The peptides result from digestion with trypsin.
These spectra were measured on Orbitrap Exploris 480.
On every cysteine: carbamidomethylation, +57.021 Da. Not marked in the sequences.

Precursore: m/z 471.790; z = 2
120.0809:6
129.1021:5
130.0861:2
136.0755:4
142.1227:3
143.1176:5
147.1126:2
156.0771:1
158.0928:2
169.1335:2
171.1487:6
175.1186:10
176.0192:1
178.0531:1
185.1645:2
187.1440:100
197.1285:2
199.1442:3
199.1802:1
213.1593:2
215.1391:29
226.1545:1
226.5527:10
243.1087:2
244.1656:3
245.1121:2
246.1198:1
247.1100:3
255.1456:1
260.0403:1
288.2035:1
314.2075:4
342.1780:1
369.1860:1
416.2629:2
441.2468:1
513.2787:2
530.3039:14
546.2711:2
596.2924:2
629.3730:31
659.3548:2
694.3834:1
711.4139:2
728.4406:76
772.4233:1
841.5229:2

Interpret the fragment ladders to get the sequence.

A precursor at m/z 471.790 with charge 2+ means a neutral mass of 941.565 Da.

y fragments, read from the C-terminus, starting with one water and one proton (19.018):
y1 175.1186: +156.1008 = R
y2 288.2035: +113.0849 = L/I
y3 416.2629: +128.0594 = Q
y4 530.3039: +114.0410 = N
y5 629.3730: +99.0691 = V
y6 728.4406: +99.0676 = V
y7 841.5229: +113.0823 = L/I
From the last y ion to the intact peptide (MH+): 101.05 = T

b series | from N-terminus | start H+ (1.007):
b2 215.1391: +214.1318 = a gap (could be L/I + T, in either order)
b3 314.2075: +99.0684 = V

We match the spectrum to TIVVNQIR, calculated mass 941.566 Da. The masses do not tell L from I, so that choice is not read from the ladders.

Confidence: near certain
Fragment assignments:
158.0928,y1-NH3+
171.1487,VV-CO internal
175.1186,y1+
185.1645,IV-CO internal
187.1440,a2+
197.1285,b2-H2O+
199.1442,VV internal
213.1593,IV internal
215.1391,b2+
243.1087,NQ internal
288.2035,y2+
314.2075,b3+
342.1780,VNQ internal
416.2629,y3+
441.2468,VVNQ internal
513.2787,y4-NH3+
530.3039,y4+
629.3730,y5+
711.4139,y6-NH3+
728.4406,y6+
841.5229,y7+